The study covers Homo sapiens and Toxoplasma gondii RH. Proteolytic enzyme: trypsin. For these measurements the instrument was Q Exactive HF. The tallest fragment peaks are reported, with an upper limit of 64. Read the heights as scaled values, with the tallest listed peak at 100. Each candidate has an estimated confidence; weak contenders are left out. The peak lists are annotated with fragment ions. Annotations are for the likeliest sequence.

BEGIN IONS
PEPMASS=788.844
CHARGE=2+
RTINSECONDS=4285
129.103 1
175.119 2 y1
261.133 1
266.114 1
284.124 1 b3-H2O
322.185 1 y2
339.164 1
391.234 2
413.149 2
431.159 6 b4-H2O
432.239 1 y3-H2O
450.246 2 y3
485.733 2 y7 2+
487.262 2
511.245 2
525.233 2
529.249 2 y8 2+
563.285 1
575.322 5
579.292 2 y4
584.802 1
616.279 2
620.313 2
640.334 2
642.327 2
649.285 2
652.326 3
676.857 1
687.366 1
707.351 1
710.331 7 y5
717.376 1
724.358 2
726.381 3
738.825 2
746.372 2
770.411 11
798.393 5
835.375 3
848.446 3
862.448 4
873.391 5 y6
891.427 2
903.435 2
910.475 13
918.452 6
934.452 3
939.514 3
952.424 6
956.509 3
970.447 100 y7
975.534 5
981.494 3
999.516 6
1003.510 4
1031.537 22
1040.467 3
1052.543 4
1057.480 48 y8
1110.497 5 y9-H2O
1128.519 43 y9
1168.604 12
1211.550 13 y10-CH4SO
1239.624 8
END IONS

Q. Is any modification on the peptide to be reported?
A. Yes. Present: oxidation on M4.

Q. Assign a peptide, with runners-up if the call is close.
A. ETAM[Oxidation]ASPYMEQFR, confident, 99%

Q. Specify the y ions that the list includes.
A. y1, y2, y3, y4, y5, y6, y7, y8 and y9.

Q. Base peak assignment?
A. The peak at m/z 970.447 is y7: the last 7 residues (PYMEQFR), charge 1+.